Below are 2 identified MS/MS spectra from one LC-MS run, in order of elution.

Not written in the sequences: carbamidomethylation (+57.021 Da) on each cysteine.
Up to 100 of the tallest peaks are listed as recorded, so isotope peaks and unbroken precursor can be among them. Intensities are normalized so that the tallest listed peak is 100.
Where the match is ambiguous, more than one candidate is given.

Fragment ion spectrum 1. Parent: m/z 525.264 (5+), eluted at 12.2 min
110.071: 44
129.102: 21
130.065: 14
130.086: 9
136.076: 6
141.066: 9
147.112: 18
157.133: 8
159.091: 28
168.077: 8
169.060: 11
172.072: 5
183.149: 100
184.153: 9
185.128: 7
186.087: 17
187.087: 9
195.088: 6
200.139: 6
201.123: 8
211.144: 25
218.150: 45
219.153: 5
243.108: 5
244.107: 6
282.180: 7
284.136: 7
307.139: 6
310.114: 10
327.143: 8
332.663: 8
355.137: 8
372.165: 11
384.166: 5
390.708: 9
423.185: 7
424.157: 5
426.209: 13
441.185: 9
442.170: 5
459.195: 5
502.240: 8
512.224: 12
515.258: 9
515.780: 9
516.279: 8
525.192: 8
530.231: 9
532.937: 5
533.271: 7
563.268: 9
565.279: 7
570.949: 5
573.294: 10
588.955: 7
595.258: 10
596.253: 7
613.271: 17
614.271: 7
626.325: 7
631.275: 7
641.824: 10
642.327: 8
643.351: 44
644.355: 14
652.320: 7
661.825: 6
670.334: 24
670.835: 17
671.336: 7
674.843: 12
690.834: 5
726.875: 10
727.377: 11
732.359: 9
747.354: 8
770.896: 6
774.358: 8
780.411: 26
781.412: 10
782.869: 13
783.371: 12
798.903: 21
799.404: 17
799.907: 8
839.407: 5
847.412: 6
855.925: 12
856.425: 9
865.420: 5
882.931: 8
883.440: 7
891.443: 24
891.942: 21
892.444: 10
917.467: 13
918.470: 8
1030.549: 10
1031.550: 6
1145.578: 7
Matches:
#1 QGWSATPIANGSLGHDIHHPRGDAK - 99%
Formula: C113H172N38O35
What each peak is:
H immonium: 110.071
y1-H2O: 129.102
y1-NH3: 130.086
y1: 147.112
int(IA-CO): 157.133
W immonium: 159.091
b2-H2O: 168.077
b2-NH3: 169.060
int(NG): 172.072
int(PI-CO): 183.149
int(PI-CO) 13C: 184.153
int(IA): 185.128
b2: 186.087
y4-NH3++: 187.087
int(GH): 195.088
y2-H2O: 200.139
y2-NH3: 201.123
int(PI): 211.144
y2: 218.150
y2 13C: 219.153
int(ANG): 243.108
int(GW): 244.107
int(PIA): 282.180
int(GHD): 310.114
b3-NH3: 355.137
b3: 372.165
y7++: 390.708
int(PRGD): 426.209
b4-H2O: 441.185
b4-NH3: 442.170
b4: 459.195
a5: 502.240
b5-H2O: 512.224
y9++: 515.780
y9++ 13C: 516.279
b5: 530.231
y15+++: 532.937
y15+++ 13C: 533.271
y16+++: 570.949
y10++: 573.294
b6-H2O: 613.271
b6-H2O 13C: 614.271
y6-NH3: 626.325
b6: 631.275
y11++: 641.824
y11++ 13C: 642.327
y6: 643.351
y6 13C: 644.355
y12-NH3++: 661.825
y12++: 670.334
y12++ 13C: 670.835
y12++ 13C2: 671.336
y13++: 726.875
y13++ 13C: 727.377
y7: 780.411
y7 13C: 781.412
y15++: 798.903
y15++ 13C: 799.404
y15++ 13C2: 799.907
y16-NH3++: 847.412
y16++: 855.925
y16++ 13C: 856.425
y17-NH3++: 882.931
y17-NH3++ 13C: 883.440
y17++: 891.443
y17++ 13C: 891.942
y17++ 13C2: 892.444
y8: 917.467
y8 13C: 918.470
y9: 1030.549
y9 13C: 1031.550
y10: 1145.578

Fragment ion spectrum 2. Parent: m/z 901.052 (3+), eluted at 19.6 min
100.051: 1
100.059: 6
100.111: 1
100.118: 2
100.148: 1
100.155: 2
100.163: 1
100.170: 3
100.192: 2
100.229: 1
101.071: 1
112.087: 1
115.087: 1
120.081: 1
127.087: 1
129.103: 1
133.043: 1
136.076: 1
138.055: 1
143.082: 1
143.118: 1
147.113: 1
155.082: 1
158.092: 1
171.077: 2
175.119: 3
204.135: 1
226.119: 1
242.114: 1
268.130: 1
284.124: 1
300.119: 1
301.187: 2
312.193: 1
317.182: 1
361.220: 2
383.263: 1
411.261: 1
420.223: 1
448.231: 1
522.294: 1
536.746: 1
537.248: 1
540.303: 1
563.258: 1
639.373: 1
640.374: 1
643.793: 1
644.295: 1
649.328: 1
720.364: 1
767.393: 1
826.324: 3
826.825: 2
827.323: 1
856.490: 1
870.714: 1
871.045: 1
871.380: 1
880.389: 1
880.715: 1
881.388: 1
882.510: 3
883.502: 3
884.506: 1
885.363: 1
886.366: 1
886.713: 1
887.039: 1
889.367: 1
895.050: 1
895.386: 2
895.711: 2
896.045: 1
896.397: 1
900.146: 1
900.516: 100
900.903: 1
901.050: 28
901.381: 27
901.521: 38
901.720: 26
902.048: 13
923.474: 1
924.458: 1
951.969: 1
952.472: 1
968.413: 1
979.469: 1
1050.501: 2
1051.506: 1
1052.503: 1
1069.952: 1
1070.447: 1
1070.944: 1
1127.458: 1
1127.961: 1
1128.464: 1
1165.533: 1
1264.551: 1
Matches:
#1 AGYRDGFGASGSCEVDAVCATQSGTR and a sodium ion in place of a proton (+21.982 Da), position not fixed by the fragments - 90%
What each peak is:
a2: 101.071
R-NH3 immonium: 112.087
F immonium: 120.081
C(cam) immonium: 133.043
Y immonium: 136.076
y1-NH3: 158.092
y1: 175.119
y4: 420.223
b4: 448.231
b5: 563.258
y12++: 643.793
y12++ 13C: 644.295
y6: 649.328
y7: 720.364
b16++: 826.324
b16++ 13C: 826.825
b16++ 13C2: 827.323
y8: 880.389
y8 13C: 881.388
precursor-H2O+++: 895.050
precursor-H2O+++ 13C: 895.386
precursor+++: 901.050
precursor+++ 13C: 901.381
precursor+++ 13C2: 901.720
precursor+++ 13C3: 902.048
y9: 979.469
y10: 1050.501
y10 13C: 1051.506
y10 13C2: 1052.503
y21++: 1069.952
y21++ 13C: 1070.447
y21++ 13C2: 1070.944
y22++: 1127.458
y22++ 13C: 1127.961
y22++ 13C2: 1128.464

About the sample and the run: The proteins had been digested by trypsin. How were the spectra acquired? On Q Exactive, using HCD.